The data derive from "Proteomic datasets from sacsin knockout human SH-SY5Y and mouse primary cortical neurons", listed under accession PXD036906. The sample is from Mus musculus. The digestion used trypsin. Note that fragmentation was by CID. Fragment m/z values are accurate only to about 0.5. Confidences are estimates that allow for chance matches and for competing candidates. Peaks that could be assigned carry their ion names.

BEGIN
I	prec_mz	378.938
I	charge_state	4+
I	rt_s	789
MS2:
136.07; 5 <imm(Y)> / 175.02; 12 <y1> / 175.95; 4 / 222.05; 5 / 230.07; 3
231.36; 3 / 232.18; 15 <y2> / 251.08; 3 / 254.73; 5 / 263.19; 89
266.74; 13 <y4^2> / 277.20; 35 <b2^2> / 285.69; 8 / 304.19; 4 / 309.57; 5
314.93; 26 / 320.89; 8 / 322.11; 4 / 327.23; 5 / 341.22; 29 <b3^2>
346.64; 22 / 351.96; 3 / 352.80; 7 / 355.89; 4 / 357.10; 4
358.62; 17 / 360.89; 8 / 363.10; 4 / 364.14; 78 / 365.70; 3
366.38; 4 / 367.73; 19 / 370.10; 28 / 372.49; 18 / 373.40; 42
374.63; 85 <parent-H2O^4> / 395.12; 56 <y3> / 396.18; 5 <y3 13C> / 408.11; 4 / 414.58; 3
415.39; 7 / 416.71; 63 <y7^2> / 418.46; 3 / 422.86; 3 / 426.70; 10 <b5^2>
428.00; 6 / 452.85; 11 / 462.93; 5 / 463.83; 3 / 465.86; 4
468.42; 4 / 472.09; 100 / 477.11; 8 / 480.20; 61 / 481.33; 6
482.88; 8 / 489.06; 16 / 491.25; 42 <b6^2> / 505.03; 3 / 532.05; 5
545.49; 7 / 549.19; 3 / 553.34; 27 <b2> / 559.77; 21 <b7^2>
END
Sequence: (tmt)-WHQGNEHYGR - 99%
PTMs: a TMT 6/10/11-plex tag on the N-terminus; Molecular formula: C64[13C]4H94N21[15N]O18; Explained intensity: 37%; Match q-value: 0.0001; Species: Mus musculus; Order taken from the database: W1-H2, G4-N5